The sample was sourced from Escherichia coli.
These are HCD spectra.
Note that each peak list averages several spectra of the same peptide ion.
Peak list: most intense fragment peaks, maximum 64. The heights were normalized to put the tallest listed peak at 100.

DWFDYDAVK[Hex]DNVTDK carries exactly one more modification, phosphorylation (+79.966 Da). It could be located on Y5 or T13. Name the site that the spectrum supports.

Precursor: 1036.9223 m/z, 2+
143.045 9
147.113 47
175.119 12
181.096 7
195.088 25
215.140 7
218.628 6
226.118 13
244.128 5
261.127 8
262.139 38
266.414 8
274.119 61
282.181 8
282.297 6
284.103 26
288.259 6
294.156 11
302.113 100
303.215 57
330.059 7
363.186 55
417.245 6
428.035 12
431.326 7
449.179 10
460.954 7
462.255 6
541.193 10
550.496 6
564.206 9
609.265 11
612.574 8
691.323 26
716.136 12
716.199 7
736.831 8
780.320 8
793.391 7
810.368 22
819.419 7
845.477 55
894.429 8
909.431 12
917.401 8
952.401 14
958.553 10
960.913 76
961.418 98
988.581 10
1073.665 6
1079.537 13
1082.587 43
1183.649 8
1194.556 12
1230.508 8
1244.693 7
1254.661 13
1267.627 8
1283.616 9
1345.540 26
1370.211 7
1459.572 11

The site of modification is Y5; the peptide is DWFDY[Phospho]DAVK[Hex]DNVTDK. Take y3 at 363.186, y4 at 462.255 and y6 at 691.323: this evidence fits Y5 and not T13.

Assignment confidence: very strong, 99%
Identified fragments: 147.11 = y1, 244.13 = y2-18, 262.14 = y2, 274.12 = a2, 284.10 = b2-18, 302.11 = b2, 363.19 = y3, 449.18 = b3, 462.26 = y4, 564.21 = b4, 691.32 = y6